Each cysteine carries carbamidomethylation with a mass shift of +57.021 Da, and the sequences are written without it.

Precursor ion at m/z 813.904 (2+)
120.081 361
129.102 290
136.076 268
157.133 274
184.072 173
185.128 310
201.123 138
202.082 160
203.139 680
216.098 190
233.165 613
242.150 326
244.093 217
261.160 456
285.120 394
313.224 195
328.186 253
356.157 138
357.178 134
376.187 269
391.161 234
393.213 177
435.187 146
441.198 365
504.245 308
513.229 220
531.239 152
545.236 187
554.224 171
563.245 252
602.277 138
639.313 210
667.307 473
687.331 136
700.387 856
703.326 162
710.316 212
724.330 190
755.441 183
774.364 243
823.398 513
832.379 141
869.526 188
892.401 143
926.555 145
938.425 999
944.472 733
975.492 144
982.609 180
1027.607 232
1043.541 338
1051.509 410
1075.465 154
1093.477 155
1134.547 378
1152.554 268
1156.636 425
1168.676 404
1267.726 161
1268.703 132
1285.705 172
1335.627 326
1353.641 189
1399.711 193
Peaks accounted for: 203.14 (y2+), 261.16 (b2+), 376.19 (b3+), 504.25 (b4+), 667.31 (b5+), 724.33 (b6+), 823.40 (b7+), 938.43 (b8+), 1051.51 (b9+), 1152.55 (b10+), 1353.64 (b12+), 185.13 (y2-H2O+), 1134.55 (b10-H2O+), 1335.63 (b12-H2O+), 233.17 (a2+), 639.31 (a5+), 328.19 (internal VDI), 391.16 (internal FDQ), 435.19 (internal YGVD), 554.22 (internal FDQY), 120.08 (imm F), 136.08 (imm Y)
Hits:
* IFDQYGVDITNSALA: 99%
Chemical formula: C73H111N17O25
Calculated mass: 1625.7937 Da
Share of listed intensity explained: 45%
Measured neutral mass: 1625.793 Da
Residues whose order the peaks leave open: I1-F2, N11-S12, L14-A15

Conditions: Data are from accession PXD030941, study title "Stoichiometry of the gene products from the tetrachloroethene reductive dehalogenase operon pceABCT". Digestion was done with trypsin. Recorded on Orbitrap Exploris 480.